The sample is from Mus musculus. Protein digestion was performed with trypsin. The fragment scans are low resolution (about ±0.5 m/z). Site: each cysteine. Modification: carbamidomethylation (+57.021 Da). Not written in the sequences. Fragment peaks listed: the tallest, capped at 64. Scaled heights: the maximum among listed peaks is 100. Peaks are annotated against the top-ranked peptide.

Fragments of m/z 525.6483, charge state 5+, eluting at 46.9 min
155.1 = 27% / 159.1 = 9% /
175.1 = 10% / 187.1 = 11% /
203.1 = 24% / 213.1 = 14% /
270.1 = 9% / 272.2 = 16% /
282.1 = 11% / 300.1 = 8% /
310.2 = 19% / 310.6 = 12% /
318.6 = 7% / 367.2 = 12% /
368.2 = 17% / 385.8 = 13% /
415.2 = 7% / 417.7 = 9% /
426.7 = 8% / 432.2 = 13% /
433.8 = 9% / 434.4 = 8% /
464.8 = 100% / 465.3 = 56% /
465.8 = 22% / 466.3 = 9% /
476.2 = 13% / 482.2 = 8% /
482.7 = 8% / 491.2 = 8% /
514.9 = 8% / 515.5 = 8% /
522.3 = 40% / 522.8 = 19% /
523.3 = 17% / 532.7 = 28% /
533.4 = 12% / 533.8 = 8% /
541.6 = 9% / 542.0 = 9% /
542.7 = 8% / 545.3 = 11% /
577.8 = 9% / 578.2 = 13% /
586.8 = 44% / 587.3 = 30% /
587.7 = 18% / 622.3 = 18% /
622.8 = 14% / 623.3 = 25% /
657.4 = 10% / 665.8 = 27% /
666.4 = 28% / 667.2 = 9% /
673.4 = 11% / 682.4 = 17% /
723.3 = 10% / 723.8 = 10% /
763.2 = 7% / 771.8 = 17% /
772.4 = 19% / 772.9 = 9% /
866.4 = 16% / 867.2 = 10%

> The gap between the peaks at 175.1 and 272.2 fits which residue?
The step is 97.1; proline (P) has residue mass 97.1 and matches it.

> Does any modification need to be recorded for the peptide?
Modifications to report: none.

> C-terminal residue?
Arginine, R.

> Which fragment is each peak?
175.1 is y1, 272.2 is y2, 432.2 is y3, 545.3 is y4, 673.4 is y5, 464.8 is y7++, 586.8 is y9++, 665.8 is y11++, 723.3 is y12++, 771.8 is y13++, 368.2 is b3, 491.2 is b8++, 542.0 is b9++, 763.2 is y13-H2O++, 213.1 is b2-H2O, 203.1 is a2, 866.4 is y15++ or a7

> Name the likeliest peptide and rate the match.
VMHTQCHSTPDSAEDVRKLCPR
Estimated confidence: confident, 99%

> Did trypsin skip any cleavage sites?
2, located after R17 and K18.

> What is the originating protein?
Alpha-2-HS-glycoprotein (Ahsg, P29699), residues 127 to 148.

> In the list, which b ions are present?
b3, b8 and b9.

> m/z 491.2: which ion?
The signal at m/z 491.2 corresponds to b8++, namely the first 8 residues (VMHTQCHS), charge 2+.